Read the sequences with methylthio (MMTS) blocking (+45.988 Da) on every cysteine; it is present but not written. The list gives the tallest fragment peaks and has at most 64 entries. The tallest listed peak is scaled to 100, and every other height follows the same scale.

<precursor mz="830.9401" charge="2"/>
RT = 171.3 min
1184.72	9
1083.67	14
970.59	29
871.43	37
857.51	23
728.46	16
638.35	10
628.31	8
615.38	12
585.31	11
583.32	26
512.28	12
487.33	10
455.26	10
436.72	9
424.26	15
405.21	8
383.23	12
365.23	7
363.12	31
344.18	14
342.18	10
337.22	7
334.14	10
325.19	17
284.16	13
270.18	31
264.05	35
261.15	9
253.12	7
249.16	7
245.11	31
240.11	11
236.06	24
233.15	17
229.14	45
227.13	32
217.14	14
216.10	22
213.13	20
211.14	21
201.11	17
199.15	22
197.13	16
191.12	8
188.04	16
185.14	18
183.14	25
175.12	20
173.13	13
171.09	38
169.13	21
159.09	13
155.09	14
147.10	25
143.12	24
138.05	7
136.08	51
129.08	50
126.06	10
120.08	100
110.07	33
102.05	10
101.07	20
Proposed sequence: NCVNTLLEIQNIIK
Est. probability: 0.90
Mods: only the fixed ones
Molecular formula: C71H125N19O22S2
Calculated monoisotopic mass: 1659.8688 Da
Mass error: -1.9 ppm
Explained intensity: 15%
Bond coverage: 8 of 13
Taxon: Campylobacter jejuni
Order taken from the database: N1-C2, V3-N4, N11-K14
Peak assignments:
y4+ 487.33
y5+ +Q 615.38
y6+ +I 728.46
y7+ +E 857.51
y8+ +L 970.59
y9+ +L 1083.67
y10+ +T 1184.72
b2+ +NC 264.05
a2+ 236.06
imm. Q 101.07

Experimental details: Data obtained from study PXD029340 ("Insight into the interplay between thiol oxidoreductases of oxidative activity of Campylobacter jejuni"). Material from Campylobacter jejuni subsp. jejuni 81116 was analysed. The sample: strain: 81116; genome: CP000814; material: cells; extract: periplasmic proteins (osmotic shock, TCA precipitation); medium: BHI with 5% fetal bovine serum; time: 16-18 h; setting: microaerobic, 37 °C. enzyme=trypsin. The measurements were made on Q Exactive.